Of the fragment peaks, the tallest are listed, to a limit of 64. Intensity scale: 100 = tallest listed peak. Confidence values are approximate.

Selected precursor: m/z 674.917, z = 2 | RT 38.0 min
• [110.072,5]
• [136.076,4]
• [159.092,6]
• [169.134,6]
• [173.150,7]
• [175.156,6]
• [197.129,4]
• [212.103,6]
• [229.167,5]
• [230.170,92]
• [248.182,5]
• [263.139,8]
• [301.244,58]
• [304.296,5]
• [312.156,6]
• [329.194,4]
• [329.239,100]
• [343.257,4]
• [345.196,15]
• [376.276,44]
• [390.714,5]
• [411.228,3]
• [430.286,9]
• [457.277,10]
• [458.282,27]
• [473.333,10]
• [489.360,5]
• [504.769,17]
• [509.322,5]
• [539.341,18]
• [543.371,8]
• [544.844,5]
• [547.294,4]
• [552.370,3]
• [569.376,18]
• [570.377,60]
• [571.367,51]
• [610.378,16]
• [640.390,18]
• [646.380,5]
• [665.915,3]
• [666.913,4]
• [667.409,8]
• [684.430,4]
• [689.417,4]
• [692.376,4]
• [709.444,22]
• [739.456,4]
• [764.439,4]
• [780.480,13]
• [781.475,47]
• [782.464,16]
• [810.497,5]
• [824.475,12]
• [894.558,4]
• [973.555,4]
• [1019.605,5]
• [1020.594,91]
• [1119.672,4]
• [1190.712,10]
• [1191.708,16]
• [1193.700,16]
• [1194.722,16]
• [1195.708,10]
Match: [TMT6plex]-VPVDVAYK[TMT6plex] - 0.99
PTMs: a TMT 6/10/11-plex tag on the N-terminus and a TMT 6/10/11-plex tag on K8 | Intensity explained: 50% | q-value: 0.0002 | Organism: Rattus norvegicus | Stretches of unproven order: P2-V3
Identified fragments:
• [110.072,5] unassigned
• [136.076,4] imm Y
• [159.092,6] unassigned
• [169.134,6] unassigned
• [173.150,7] unassigned
• [175.156,6] unassigned
• [197.129,4] unassigned
• [212.103,6] unassigned
• [229.167,5] unassigned
• [230.170,92] tag ion
• [248.182,5] unassigned
• [263.139,8] unassigned
• [301.244,58] a1
• [304.296,5] unassigned
• [312.156,6] PVD internal
• [329.194,4] unassigned
• [329.239,100] b1
• [343.257,4] unassigned
• [345.196,15] unassigned
• [376.276,44] y1
• [390.714,5] unassigned
• [411.228,3] PVDV internal
• [430.286,9] unassigned
• [457.277,10] unassigned
• [458.282,27] unassigned
• [473.333,10] unassigned
• [489.360,5] unassigned
• [504.769,17] unassigned
• [509.322,5] unassigned
• [539.341,18] y2
• [543.371,8] unassigned
• [544.844,5] unassigned
• [547.294,4] unassigned
• [552.370,3] unassigned
• [569.376,18] unassigned
• [570.377,60] unassigned
• [571.367,51] unassigned
• [610.378,16] y3
• [640.390,18] b4
• [646.380,5] unassigned
• [665.915,3] precursor-H2O²⁺
• [666.913,4] unassigned
• [667.409,8] unassigned
• [684.430,4] unassigned
• [689.417,4] unassigned
• [692.376,4] unassigned
• [709.444,22] y4
• [739.456,4] b5
• [764.439,4] unassigned
• [780.480,13] unassigned
• [781.475,47] unassigned
• [782.464,16] unassigned
• [810.497,5] b6
• [824.475,12] y5
• [894.558,4] unassigned
• [973.555,4] b7
• [1019.605,5] unassigned
• [1020.594,91] y7
• [1119.672,4] unassigned
• [1190.712,10] unassigned
• [1191.708,16] unassigned
• [1193.700,16] unassigned
• [1194.722,16] unassigned
• [1195.708,10] unassigned

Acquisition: The material is from Rattus norvegicus. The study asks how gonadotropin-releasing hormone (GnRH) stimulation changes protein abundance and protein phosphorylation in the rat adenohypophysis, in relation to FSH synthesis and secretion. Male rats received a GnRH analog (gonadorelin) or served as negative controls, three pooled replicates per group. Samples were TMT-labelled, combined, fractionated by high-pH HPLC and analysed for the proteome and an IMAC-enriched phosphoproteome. Recorded for this sample: material: adenohypophysis; multiplexed conditions: negative control and GnRH (gonadorelin) treated. The proteins had been digested by trypsin. MS2 spectra: HCD, acquired on Q Exactive HF.